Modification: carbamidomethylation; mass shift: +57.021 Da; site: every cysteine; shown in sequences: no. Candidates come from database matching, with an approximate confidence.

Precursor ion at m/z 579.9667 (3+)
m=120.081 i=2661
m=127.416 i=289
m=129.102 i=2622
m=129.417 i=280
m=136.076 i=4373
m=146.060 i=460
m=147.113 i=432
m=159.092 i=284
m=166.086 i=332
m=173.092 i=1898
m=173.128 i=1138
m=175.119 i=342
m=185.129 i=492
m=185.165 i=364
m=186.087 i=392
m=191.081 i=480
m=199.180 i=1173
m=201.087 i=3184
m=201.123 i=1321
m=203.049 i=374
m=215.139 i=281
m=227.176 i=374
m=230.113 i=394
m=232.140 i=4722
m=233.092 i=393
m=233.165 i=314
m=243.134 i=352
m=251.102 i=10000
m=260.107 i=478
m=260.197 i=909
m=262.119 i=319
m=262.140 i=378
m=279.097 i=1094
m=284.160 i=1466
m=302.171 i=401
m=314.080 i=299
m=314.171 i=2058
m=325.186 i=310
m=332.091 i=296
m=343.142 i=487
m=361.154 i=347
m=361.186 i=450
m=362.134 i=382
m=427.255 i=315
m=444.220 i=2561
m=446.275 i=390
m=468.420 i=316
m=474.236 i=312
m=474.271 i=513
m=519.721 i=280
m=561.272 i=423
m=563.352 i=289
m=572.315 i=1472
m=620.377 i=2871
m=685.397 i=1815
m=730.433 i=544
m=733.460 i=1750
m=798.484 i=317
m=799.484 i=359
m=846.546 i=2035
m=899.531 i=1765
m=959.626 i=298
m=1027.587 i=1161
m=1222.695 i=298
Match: DYTSLMQTLLKPDGR, 99%
Formula: C75H124N20O25S; Calculated mass: 1736.8767 Da; Explained intensity: 55%; Observed mass: 1736.878 Da
Fragment ions:
mz,ion
251.102,a2
232.140,y2
136.076,immonium Y
444.220,y4
685.397,y6
899.531,y8
572.315,y5
284.160,internal-TSL-H2O
201.123,internal-SL
199.180,internal-LL-CO
1027.587,y9
173.128,internal-SL-CO
279.097,b2
343.142,internal-MQT-H2O
260.107,internal-MQ
302.171,internal-TSL
230.113,internal-QT
362.134,b3-H2O
227.176,internal-LL
361.154,internal-MQT
175.119,y1
798.484,y7
474.236,internal-LMQT
215.139,internal-TL
Likely interfering peptide: AEILLGGFVIK (2+), giving y1 147.113, b2 201.087, y2 260.197, b3 314.171, b4 427.255, y5 563.352, y6 620.377, y7 733.460, y8 846.546, y9 959.626

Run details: Proteolytic enzyme: trypsin. The instrument used was Q Exactive.